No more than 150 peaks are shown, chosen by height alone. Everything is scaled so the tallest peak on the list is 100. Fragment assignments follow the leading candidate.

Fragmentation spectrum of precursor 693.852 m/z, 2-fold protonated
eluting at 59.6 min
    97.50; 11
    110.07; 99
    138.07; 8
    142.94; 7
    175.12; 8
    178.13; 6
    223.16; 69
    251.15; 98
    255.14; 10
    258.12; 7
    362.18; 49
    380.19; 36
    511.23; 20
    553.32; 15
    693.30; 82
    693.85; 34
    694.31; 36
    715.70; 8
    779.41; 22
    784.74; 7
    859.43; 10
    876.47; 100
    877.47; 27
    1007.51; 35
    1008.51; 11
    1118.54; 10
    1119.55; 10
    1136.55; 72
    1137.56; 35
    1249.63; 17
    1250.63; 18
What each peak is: 110.07 immonium H, 175.12 y1+, 223.16 a2+, 251.15 b2+, 362.18 b3-H2O+, 380.19 b3+, 511.23 b4+, 553.32 y4+, 693.85 prec++, 779.41 y6+, 876.47 y7+, 877.47 y7+ isotope, 1007.51 y8+, 1008.51 y8+ isotope, 1118.54 y9-H2O+, 1119.55 y9-H2O+ isotope, 1136.55 y9+, 1137.56 y9+ isotope, 1249.63 y10+, 1250.63 y10+ isotope
Sequence: HLEMPPEHQLR, probability 0.99
Mods: none; Explained intensity: 80%; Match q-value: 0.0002

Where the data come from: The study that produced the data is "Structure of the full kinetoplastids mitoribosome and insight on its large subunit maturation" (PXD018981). Organisms in this study: Leishmania tarentolae and Trypanosoma cruzi cruzi. The digest was prepared with trypsin. Run on Q Exactive.